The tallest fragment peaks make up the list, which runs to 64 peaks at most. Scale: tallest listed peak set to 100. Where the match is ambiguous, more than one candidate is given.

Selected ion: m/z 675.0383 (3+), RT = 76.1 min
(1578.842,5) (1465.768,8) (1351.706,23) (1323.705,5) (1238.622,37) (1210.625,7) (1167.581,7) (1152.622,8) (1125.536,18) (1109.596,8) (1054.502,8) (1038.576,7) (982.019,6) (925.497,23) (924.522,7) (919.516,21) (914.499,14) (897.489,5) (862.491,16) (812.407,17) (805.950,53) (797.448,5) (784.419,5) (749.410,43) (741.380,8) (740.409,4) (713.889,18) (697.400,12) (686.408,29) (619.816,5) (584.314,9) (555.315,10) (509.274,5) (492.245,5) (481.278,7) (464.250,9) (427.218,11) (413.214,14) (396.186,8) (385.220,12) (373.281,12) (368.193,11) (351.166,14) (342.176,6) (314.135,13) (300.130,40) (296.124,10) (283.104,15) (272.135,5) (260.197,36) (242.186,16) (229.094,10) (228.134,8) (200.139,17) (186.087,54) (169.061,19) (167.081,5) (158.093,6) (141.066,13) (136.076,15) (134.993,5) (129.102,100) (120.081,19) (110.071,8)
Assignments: 260.197 -> y2 +KL | 373.281 -> y3 +L | 686.408 -> y6 +PSE | 914.499 -> y8 +PM | 713.889 -> y13++ | 749.410 -> y14++ +A | 805.950 -> y15++ +L | 862.491 -> y16++ +L | 919.516 -> y17++ +N | 186.087 -> b2 +AN | 300.130 -> b3 +N | 413.214 -> b4 +L | 1109.596 -> b11 | 242.186 -> y2-H2O | 740.409 -> y14-H2O++ | 169.061 -> b2-NH3 | 283.104 -> b3-NH3 | 396.186 -> b4-NH3 | 509.274 -> b5-NH3 | 158.093 -> a2 | 272.135 -> a3 | 385.220 -> a4 | 200.139 -> int. NL-CO | 228.134 -> int. NL | 229.094 -> int. NN | 296.124 -> int. PSE-H2O | 314.135 -> int. PSE | 342.176 -> int. NNL | 427.218 -> int. PSEL | 555.315 -> int. PSELK
Putative IDs:
* ANNLLAGLRGEPMPSELKL	99%
Monoisotopic mass: 2022.0932 Da; Error: -0.1 ppm; Observed mass: 2022.093 Da

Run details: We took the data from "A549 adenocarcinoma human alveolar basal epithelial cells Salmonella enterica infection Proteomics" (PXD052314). The study's record names Escherichia coli and Homo sapiens. Recorded for this sample: strain: A549; material: cells. The peptides were not produced by a protease digestion step. Instrument = Orbitrap Exploris 480; fragmentation = HCD.